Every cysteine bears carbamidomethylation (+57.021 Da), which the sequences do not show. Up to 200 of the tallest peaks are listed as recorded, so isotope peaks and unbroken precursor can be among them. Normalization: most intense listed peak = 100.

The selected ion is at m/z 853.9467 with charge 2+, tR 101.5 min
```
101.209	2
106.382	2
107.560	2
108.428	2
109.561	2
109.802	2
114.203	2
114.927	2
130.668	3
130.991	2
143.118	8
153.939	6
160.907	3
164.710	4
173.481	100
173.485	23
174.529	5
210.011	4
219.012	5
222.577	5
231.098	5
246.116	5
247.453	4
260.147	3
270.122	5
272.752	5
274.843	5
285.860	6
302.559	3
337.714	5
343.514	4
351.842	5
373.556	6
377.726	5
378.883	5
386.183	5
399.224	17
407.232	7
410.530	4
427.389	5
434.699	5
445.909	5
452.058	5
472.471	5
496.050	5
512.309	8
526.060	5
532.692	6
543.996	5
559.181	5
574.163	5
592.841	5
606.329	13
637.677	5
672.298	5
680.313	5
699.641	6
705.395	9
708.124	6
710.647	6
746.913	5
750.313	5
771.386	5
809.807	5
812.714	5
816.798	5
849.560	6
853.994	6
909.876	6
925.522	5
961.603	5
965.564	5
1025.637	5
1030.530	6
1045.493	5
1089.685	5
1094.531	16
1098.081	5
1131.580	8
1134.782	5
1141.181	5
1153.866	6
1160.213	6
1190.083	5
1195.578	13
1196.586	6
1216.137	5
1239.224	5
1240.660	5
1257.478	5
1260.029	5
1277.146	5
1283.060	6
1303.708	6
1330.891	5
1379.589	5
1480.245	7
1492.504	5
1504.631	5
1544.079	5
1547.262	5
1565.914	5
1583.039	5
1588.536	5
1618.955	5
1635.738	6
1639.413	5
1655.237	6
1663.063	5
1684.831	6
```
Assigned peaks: y3 (407.232), y5 (606.329), y6 (705.395), y9 (1094.531), y10 (1195.578), b4 (399.224), b5 (512.309), y9-CH4SO (1030.530), y10-CH4SO (1131.580), a2 (143.118), y10 isotope (1196.586)
Best hit: GLLDLTCQTVAQM[Oxidation]IK, 90%
Mods: oxidation on M13; Formula: C72H127N19O24S2; Theoretical neutral mass: 1705.8743 Da; Error: +2.7 ppm; Backbone bonds with an ion: 6 of 14; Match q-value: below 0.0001; From protein: SKP1-like protein (CHLRE_12g501200v5, A8IJ79); Position in protein: 109-123; Taxon: Chlamydomonas reinhardtii; Observed mass: 1705.879 Da

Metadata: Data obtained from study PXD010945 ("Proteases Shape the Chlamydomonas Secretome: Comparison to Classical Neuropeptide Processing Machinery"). Sample species: Chlamydomonas reinhardtii. Soluble secretome of mating Chlamydomonas reinhardtii gametes (plus and minus mixed) was analysed to find proteases and cleaved extracellular matrix proteins such as pherophorins. Proteins were fractionated by SDS-PAGE gel slices and identified by LC-MS/MS. Runs are replicate secretome preparations without a comparison between conditions. The sample: material: soluble secretome of mating gametes; extract: SDS-PAGE gel slice, tryptic digest. Proteins were cut into peptides with trypsin. The mass spectrometer used was Orbitrap Fusion, with HCD as the fragmentation method.